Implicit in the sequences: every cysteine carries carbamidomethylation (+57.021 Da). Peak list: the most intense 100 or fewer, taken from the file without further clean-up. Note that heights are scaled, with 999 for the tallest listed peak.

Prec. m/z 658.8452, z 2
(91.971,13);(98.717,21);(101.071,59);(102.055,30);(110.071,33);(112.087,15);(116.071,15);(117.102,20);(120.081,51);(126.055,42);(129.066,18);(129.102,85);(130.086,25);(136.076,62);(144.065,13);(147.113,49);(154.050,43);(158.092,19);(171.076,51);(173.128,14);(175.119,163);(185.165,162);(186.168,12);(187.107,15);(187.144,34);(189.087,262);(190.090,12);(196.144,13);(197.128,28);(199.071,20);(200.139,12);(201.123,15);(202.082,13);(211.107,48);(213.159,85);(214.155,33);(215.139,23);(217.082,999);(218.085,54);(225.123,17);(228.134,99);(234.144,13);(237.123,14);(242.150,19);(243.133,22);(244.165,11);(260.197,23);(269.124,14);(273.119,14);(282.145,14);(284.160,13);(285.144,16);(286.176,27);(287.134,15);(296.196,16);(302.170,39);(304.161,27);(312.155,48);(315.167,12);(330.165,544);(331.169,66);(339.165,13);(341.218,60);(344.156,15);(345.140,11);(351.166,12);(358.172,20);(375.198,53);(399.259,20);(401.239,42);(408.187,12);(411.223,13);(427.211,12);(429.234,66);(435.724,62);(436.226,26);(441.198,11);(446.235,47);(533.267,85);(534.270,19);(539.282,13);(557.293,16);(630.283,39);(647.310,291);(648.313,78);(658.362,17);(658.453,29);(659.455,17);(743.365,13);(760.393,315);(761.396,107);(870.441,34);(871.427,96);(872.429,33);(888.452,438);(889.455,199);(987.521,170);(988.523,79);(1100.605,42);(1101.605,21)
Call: SELVQINSAAER
Confidence in the match: 0.99
Calculated mass: 1315.6732 Da
Intensity explained: 84%
Backbone bonds with an ion: 10 of 11
Residues the ladder does not order: S1-E2
Peak annotations:
- Imm-Q, 101.071
- Imm-E, 102.055
- Imm-R-NH3, 112.087
- y1-NH3, 158.092
- y1, 175.119
- internal-LV-CO, 185.165
- internal-LV-CO 13C, 186.168
- a2, 189.087
- a2 13C, 190.090
- b2-H2O, 199.071
- internal-VQ-CO, 200.139
- internal-NS, 202.082
- internal-LV, 213.159
- internal-QI-CO, 214.155
- internal-EL-CO, 215.139
- b2, 217.082
- b2 13C, 218.085
- internal-EL-H2O, 225.123
- internal-VQ, 228.134
- internal-QI, 242.150
- internal-EL, 243.133
- internal-NSA, 273.119
- y2-NH3, 287.134
- a3, 302.170
- y2, 304.161
- b3-H2O, 312.155
- internal-INS, 315.167
- b3, 330.165
- b3 13C, 331.169
- internal-LVQ, 341.218
- internal-NSAA, 344.156
- y3-NH3, 358.172
- y3, 375.198
- a4, 401.239
- b4-H2O, 411.223
- b4, 429.234
- y8-H2O++, 435.724
- y8-H2O++ 13C, 436.226
- y4, 446.235
- y5, 533.267
- y5 13C, 534.270
- b5-H2O, 539.282
- b5, 557.293
- y6-NH3, 630.283
- y6, 647.310
- y6 13C, 648.313
- y7-NH3, 743.365
- y7, 760.393
- y7 13C, 761.396
- y8-H2O, 870.441
- y8-NH3, 871.427
- y8-NH3 13C, 872.429
- y8, 888.452
- y8 13C, 889.455
- y9, 987.521
- y9 13C, 988.523
- y10, 1100.605
- y10 13C, 1101.605

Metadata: The digest was prepared with trypsin. Instrument used: Q Exactive. Fragmentation used: HCD.